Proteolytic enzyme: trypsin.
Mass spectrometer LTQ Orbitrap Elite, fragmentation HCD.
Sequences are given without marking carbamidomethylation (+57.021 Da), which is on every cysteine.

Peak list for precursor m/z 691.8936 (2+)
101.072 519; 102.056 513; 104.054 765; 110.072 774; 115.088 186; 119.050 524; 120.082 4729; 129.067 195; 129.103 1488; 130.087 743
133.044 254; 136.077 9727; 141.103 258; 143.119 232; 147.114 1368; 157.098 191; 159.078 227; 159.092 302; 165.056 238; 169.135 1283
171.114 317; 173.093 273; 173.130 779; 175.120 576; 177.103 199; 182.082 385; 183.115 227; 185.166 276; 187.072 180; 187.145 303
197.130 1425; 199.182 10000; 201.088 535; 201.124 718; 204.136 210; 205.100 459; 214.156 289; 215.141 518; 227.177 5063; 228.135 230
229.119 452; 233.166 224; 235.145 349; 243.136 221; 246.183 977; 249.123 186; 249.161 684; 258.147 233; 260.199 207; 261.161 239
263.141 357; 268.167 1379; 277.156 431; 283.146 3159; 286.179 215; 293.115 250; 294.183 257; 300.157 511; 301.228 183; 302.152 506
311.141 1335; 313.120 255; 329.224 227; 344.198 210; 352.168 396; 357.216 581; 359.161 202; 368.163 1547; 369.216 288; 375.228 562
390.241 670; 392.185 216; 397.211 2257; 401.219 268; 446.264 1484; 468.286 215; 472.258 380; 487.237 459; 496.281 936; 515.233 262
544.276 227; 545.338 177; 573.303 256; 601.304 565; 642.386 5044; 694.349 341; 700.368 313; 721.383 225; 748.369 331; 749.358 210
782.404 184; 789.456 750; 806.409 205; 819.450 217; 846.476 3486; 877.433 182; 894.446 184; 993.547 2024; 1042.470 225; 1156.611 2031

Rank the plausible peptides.
LIYFGFPVAEVK, almost certain, 99%

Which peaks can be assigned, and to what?
* 147.114 = y1
* 246.183 = y2
* 375.228 = y3
* 446.264 = y4
* 545.338 = y5
* 642.386 = y6
* 789.456 = y7
* 846.476 = y8
* 993.547 = y9
* 1156.611 = y10
* 227.177 = b2
* 390.241 = b3
* 129.103 = y1-H2O
* 130.087 = y1-NH3
* 357.216 = y3-H2O
* 199.182 = a2
* 143.119 = int(VA-CO)
* 169.135 = int(PV-CO)
* 171.114 = int(VA)
* 173.093 = int(AE-CO)
* 177.103 = int(FG-CO)
* 197.130 = int(PV)
* 201.088 = int(AE)
* 201.124 = int(EV-CO)
* 205.100 = int(FG)
* 229.119 = int(EV)
* 249.161 = int(IY-CO)
* 268.167 = int(PVA)
* 277.156 = int(IY)
* 283.146 = int(YF-CO)
* 300.157 = int(VAE)
* 302.152 = int(GFP)
* 311.141 = int(YF)
* 344.198 = int(FPV)
* 352.168 = int(FGF)
* 368.163 = int(YFG)
* 397.211 = int(PVAE)
* 401.219 = int(GFPV)
* 496.281 = int(PVAEV)
* 515.233 = int(YFGF)
* 102.056 = imm. E
* 120.082 = imm. F
* 136.077 = imm. Y